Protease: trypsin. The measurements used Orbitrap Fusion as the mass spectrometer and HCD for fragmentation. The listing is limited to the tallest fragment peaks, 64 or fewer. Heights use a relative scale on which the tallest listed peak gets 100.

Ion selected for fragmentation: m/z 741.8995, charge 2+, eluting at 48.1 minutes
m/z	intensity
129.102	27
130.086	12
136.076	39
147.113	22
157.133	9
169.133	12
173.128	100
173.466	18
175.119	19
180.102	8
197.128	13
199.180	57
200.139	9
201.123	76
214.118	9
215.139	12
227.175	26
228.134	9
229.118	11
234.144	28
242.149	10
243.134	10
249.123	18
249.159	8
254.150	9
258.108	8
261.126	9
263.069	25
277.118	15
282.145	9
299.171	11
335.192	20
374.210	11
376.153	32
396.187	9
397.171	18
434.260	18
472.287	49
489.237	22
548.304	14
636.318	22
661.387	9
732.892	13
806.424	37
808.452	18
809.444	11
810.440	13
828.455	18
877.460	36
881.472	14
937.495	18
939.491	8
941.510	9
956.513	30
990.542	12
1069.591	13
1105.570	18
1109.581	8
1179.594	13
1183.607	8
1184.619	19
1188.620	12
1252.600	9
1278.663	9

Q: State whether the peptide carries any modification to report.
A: No, none.

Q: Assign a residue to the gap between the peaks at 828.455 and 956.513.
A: Observed 128.058, residue mass 128.059, matched to glutamine (Q).

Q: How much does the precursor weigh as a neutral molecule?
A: (m/z − 1.00728) × 2 = 1481.784 Da.

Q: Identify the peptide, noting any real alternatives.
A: QGIDIQENIPLSR 99%

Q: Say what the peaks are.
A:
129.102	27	n/a
130.086	12	n/a
136.076	39	n/a
147.113	22	n/a
157.133	9	n/a
169.133	12	n/a
173.128	100	n/a
173.466	18	n/a
175.119	19	y1
180.102	8	n/a
197.128	13	n/a
199.180	57	n/a
200.139	9	n/a
201.123	76	n/a
214.118	9	n/a
215.139	12	n/a
227.175	26	n/a
228.134	9	n/a
229.118	11	n/a
234.144	28	n/a
242.149	10	n/a
243.134	10	n/a
249.123	18	n/a
249.159	8	n/a
254.150	9	n/a
258.108	8	n/a
261.126	9	n/a
263.069	25	n/a
277.118	15	n/a
282.145	9	b3-17
299.171	11	b3
335.192	20	n/a
374.210	11	n/a
376.153	32	n/a
396.187	9	b4-18
397.171	18	b4-17
434.260	18	n/a
472.287	49	y4
489.237	22	n/a
548.304	14	n/a
636.318	22	n/a
661.387	9	n/a
732.892	13	precursor-18^2+
806.424	37	n/a
808.452	18	n/a
809.444	11	n/a
810.440	13	y7-18
828.455	18	y7
877.460	36	n/a
881.472	14	n/a
937.495	18	n/a
939.491	8	y8-17
941.510	9	n/a
956.513	30	y8
990.542	12	n/a
1069.591	13	y9
1105.570	18	n/a
1109.581	8	n/a
1179.594	13	n/a
1183.607	8	n/a
1184.619	19	y10
1188.620	12	n/a
1252.600	9	n/a
1278.663	9	n/a

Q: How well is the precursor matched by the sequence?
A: The error is +0.4 ppm, given a calculated m/z of 741.8992.

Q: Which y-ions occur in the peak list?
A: y1, y4, y7, y8, y9 and y10.